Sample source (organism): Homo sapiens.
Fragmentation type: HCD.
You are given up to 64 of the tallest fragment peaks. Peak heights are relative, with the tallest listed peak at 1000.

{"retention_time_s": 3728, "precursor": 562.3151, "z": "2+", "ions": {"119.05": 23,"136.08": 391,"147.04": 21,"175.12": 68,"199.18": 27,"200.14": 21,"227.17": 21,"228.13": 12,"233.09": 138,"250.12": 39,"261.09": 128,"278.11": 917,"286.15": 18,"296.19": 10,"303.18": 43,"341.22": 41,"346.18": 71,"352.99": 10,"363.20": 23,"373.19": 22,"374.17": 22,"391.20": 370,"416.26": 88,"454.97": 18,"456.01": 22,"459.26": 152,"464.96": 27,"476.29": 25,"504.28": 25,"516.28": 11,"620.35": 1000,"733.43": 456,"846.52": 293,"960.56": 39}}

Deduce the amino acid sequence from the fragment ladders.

The precursor has m/z 562.3151 and charge 2+, which gives a neutral mass of 1122.616 Da.

y ladder as read from the C-terminus, with water plus a proton (19.018) as the base:
y1 175.12: +156.10 = R
y2 303.18: +128.06 = Q
y3 416.26: +113.08 = L/I
y5 620.35: +204.09 = perhaps F + G (order unknown)
y6 733.43: +113.08 = L/I
y7 846.52: +113.09 = L/I
y8 960.56: +114.04 = N
Interval from the last y ion to the full peptide (MH+): 163.06 = Y

b series | from N-terminus | start H+ (1.007):
b2 278.11: +277.10 = perhaps N + Y (order unknown)
b3 391.20: +113.09 = L/I
b4 504.28: +113.08 = L/I

Combined: YNLL[204.09]LQR. These steps give only the mass of each gap. L is written for L/I.

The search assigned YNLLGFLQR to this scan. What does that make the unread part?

GF weighs 204.090, for the gap of 204.09.
Whole peptide: calculated 1122.619 Da, measured 1122.616.

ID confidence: 0.99
Annotated peaks: 175.12 [y1]; 303.18 [y2]; 416.26 [y3]; 620.35 [y5]; 733.43 [y6]; 846.52 [y7]; 960.56 [y8]; 278.11 [b2]; 391.20 [b3]; 504.28 [b4]; 286.15 [y2-NH3]; 261.09 [b2-NH3]; 373.19 [b3-H2O]; 374.17 [b3-NH3]; 250.12 [a2]; 363.20 [a3]; 476.29 [a4]; 199.18 [internal LL-CO]; 200.14 [internal NL-CO]; 227.17 [internal LL]; 228.13 [internal NL]; 341.22 [internal NLL]; 136.08 [immonium Y]